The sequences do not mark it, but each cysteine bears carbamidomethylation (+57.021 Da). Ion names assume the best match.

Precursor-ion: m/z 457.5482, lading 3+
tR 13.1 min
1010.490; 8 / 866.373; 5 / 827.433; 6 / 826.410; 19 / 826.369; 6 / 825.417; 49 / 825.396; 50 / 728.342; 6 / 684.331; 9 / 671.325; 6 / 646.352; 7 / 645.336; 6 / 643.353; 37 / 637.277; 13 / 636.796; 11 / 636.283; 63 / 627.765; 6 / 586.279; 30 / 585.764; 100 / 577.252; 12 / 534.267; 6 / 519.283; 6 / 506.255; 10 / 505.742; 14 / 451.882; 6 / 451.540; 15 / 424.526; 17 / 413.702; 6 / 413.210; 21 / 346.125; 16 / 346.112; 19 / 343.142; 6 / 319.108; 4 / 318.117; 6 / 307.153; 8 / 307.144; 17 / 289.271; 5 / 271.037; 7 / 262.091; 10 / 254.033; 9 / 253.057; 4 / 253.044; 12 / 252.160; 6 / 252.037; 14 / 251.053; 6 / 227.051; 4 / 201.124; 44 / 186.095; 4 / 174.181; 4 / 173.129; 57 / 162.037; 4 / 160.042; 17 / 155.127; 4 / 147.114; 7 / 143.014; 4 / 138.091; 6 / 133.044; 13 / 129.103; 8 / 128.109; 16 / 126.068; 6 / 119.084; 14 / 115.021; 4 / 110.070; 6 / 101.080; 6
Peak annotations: y1 at 147.114, y2 at 307.144, y4 at 534.267, y5 at 671.325, y6 at 728.342, y7 at 825.396, y7++ at 413.210, y9 at 1010.490, y9++ at 505.742, y10++ at 585.764, y11++ at 636.283, y11+++ at 424.526, b2 at 201.124, y1-H2O at 129.103, y10-NH3++ at 577.252, y11-NH3++ at 627.765, b3-H2O at 343.142, a2 at 173.129, parent-H2O+++ at 451.540, parent-NH3+++ at 451.882, internal-TCG at 319.108, internal-CGQ at 346.112, imm(H) at 110.070, imm(C(cam)) at 133.044, y11++ isotope at 636.796, y7 isotope at 826.410
Assignment: VTCGQPGHQVCK 0.99
Error: -0.2 ppm
Backbone bonds with an ion: 9 of 11
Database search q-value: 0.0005
Observed mass: 1369.623 Da
Order not shown by the fragments: G4-Q5, Q9-V10

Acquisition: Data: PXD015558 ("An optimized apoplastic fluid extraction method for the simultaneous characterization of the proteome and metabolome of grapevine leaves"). The sample originates from Vitis vinifera. Conditions of this sample: material: leaf apoplastic fluid; extract: apoplastic proteins, methanol/ammonium acetate precipitated, in-gel trypsin digest. The protease used was trypsin. The data come from TripleTOF 6600.